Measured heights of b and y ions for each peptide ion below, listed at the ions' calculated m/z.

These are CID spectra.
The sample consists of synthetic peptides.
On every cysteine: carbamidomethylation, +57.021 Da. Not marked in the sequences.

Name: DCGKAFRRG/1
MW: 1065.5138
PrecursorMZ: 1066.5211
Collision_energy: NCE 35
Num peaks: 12
333.086 1 b3
388.242 2 y3
461.181 1 b4
532.218 1 b5
535.310 1 y4
606.347 1 y5
679.287 7 b6
734.442 1 y6
791.464 19 y7
835.388 1 b7
951.494 7 y8
991.489 100 b8

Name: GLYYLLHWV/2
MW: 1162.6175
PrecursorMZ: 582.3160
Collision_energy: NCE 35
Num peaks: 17
171.113 2 b2
304.166 24 y2
334.176 21 b3
334.200 21 y5²⁺
430.737 1 b7²⁺
441.224 63 y3
497.239 100 b4
497.263 100 y7²⁺
523.777 16 b8²⁺
554.309 81 y4
610.324 48 b5
667.393 40 y5
723.408 52 b6
830.456 47 y6
860.466 52 b7
993.519 25 y7
1046.546 27 b8

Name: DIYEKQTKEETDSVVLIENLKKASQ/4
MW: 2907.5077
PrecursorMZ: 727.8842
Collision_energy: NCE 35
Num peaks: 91
217.124 1 y4²⁺
225.478 1 y6³⁺
229.118 3 b2
234.108 2 y2
281.171 1 y5²⁺
305.146 1 y3
325.163 1 b5²⁺
336.178 1 b8³⁺
337.713 1 y6²⁺
344.201 1 y9³⁺
379.193 1 b9³⁺
381.896 1 y10³⁺
392.182 3 b3
394.735 7 y7²⁺
414.919 2 y11³⁺
422.207 1 b10³⁺
433.241 7 y4
447.942 1 y12³⁺
459.256 3 y8²⁺
476.952 1 y13³⁺
494.232 1 b12³⁺
503.764 1 b8²⁺
515.294 1 y14³⁺
515.798 7 y9²⁺
521.224 4 b4
523.242 1 b13³⁺
548.977 2 y15³⁺
556.265 1 b14³⁺
561.336 11 y5
568.285 5 b9²⁺
572.340 9 y10²⁺
589.288 1 b15³⁺
591.991 1 y16³⁺
621.874 17 y11²⁺
626.983 1 b16³⁺
632.806 3 b10²⁺
635.005 1 y17³⁺
649.319 2 b5
671.409 97 y12²⁺
674.420 6 y6
677.704 6 y18³⁺
683.330 3 b11²⁺
711.386 5 y19³⁺
714.925 16 y13²⁺
740.844 4 b12²⁺
745.706 1 b19³⁺
754.073 8 y20³⁺
772.438 19 y14²⁺
777.378 4 b6
783.400 3 b20³⁺
784.360 4 b13²⁺
788.462 10 y7
796.771 26 y21³⁺
822.962 25 y15²⁺
833.894 25 b14²⁺
839.785 20 y22³⁺
868.797 2 b22³⁺
878.425 12 b7
883.428 21 b15²⁺
887.483 27 y16²⁺
892.476 6 b23³⁺
894.140 100 y23³⁺
917.505 13 y8
931.834 2 y24³⁺
939.970 15 b16²⁺
952.005 28 y17²⁺
996.512 5 b17²⁺
1006.520 5 b8
1016.052 3 y18²⁺
1030.589 7 y9
1061.034 5 b18²⁺
1066.576 4 y19²⁺
1118.055 3 b19²⁺
1135.563 1 b9
1143.673 4 y10
1174.597 2 b20²⁺
1194.653 1 y21²⁺
1238.645 1 b21²⁺
1242.742 2 y11
1264.606 1 b10
1302.692 1 b22²⁺
1340.706 1 y23²⁺
1341.810 1 y12
1365.653 1 b11
1381.727 1 b24²⁺
1428.842 1 y13
1480.680 1 b12
1567.712 1 b13
1666.781 1 b14
1765.849 1 b15
1878.933 1 b16

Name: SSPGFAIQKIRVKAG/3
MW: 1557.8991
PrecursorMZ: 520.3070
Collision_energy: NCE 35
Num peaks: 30
147.076 1 y2
175.071 4 b2
265.674 1 y5²⁺
275.171 1 y3
322.216 1 y6²⁺
329.146 1 b4
374.240 1 y4
386.264 1 y7²⁺
450.293 1 y8²⁺
476.214 1 b5
506.835 2 y9²⁺
515.290 1 b10²⁺
530.341 1 y5
542.353 6 y10²⁺
547.251 1 b6
615.888 4 y11²⁺
642.875 1 b12²⁺
643.425 1 y6
644.398 11 y12²⁺
660.335 1 b7
692.925 100 y13²⁺
706.922 3 b13²⁺
736.441 1 y14²⁺
742.441 1 b14²⁺
771.520 1 y7
788.394 1 b8
899.578 1 y8
916.489 1 b9
1012.663 1 y9
1029.573 1 b10